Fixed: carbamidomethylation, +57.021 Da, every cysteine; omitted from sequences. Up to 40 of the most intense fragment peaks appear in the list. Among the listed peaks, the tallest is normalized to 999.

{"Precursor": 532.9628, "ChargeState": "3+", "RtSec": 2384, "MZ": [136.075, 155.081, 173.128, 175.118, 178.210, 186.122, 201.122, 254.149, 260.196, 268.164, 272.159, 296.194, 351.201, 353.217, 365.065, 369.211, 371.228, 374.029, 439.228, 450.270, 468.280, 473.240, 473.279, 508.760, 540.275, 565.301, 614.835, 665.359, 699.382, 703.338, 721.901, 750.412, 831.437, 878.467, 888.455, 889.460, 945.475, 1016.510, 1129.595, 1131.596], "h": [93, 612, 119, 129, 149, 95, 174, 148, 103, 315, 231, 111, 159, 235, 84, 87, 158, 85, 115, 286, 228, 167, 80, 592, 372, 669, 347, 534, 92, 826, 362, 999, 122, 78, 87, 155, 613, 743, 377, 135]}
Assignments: 175.12 is y1+ | 439.23 is y3+ | 540.28 is y4+ | 703.34 is y5+ | 831.44 is y6+ | 888.46 is y7+ | 945.48 is y8+ | 473.24 is y8++ | 1016.51 is y9+ | 508.76 is y9++ | 1129.60 is y10+ | 565.30 is y10++ | 614.84 is y11++ | 665.36 is y12++ | 721.90 is y13++ | 750.41 is y14++ | 155.08 is b2+ | 268.16 is b3+ | 369.21 is b4+ | 468.28 is b5+ | 351.20 is b4-H2O+ | 450.27 is b5-H2O+ | 173.13 is int. TV-CO | 186.12 is int. GK | 201.12 is int. TV | 254.15 is int. GLT-H2O | 272.16 is int. GLT | 371.23 is int. GLTV | 136.08 is imm Y
Matches:
#1 PGLTVIAGGKYTTYR 99%
Chemical formula: C73H117N19O21 | Bonds covered: 13 of 14 | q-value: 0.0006 | Measured neutral mass: 1595.867 Da | Cleavage: one end was not made by the enzyme

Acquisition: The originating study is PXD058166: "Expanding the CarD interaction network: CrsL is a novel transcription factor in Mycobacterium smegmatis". The sample material stems from Mycolicibacterium smegmatis. The sample: material: cells; genotype: wild type (untagged); time: stationary phase (24 h); medium: Middlebrook 7H9 with 0.2% glycerol and 0.05% Tween 80; extract: anti-FLAG immunoprecipitation eluate. Protease for the digest: trypsin. The measurements used Orbitrap Fusion Lumos as the mass spectrometer and HCD for fragmentation.